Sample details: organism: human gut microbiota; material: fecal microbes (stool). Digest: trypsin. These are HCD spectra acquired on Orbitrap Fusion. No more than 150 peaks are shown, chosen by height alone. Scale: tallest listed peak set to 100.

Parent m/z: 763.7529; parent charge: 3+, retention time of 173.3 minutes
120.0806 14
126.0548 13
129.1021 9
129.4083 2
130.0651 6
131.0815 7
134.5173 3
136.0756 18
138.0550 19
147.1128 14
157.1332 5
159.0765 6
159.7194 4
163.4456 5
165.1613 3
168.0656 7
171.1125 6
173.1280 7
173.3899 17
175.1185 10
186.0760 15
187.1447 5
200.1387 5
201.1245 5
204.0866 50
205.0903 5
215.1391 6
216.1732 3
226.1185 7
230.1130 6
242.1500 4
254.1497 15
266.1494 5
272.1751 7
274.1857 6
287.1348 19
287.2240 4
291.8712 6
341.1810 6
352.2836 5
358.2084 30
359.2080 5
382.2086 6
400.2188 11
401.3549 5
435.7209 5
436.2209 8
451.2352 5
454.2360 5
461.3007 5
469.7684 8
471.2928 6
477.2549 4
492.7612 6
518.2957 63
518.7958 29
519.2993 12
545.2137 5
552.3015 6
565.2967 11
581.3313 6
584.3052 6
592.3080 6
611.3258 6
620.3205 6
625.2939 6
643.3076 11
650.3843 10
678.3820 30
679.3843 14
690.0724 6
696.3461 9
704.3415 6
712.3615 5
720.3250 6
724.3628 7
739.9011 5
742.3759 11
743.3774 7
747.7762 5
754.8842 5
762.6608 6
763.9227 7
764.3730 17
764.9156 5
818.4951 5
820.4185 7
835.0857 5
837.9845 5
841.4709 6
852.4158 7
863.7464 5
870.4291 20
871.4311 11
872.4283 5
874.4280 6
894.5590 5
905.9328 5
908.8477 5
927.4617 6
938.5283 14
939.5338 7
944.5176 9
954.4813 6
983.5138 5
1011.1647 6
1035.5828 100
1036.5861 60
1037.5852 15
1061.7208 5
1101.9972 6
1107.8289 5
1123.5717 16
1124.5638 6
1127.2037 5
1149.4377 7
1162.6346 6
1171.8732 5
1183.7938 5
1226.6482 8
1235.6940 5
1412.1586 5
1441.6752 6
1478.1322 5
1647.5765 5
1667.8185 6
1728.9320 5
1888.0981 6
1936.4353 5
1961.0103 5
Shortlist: no reliable match
Neutral mass: 2288.237 Da